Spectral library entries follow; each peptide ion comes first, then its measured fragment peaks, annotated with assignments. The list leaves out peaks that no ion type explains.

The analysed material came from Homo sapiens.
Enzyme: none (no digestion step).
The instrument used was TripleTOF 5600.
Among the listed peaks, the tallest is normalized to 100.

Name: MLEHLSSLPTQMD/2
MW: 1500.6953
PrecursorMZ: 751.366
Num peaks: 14
265.088 17 y2
511.238 19 b4
591.243 48 y5
596.322 34 a5
624.315 48 b5
677.319 16 y12-NH3++
711.352 17 b6
780.369 34 b7-H2O
798.395 26 b7
893.451 100 b8-H2O
911.463 44 b8
1091.576 23 b10-H2O
1237.610 24 b11
1368.680 15 b12
How sure: secure

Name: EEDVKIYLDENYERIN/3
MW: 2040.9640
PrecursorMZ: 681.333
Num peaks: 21
102.057 55 a1
231.093 74 a2
259.097 43 b2
356.109 54 b3-H2O
385.219 34 y3-NH3
531.292 100 y4
694.358 98 y5
696.350 38 b6-H2O
791.362 75 y6-NH3
808.387 70 y6
859.419 55 b7-H2O
877.441 48 b7
920.416 32 y7-NH3
937.444 58 y7
946.464 46 b15-H2O++
1035.453 48 y8-NH3
1052.470 34 y8
1087.549 71 b9-H2O
1216.572 52 b10-H2O
1328.613 34 y10
1783.858 59 y14
How sure: secure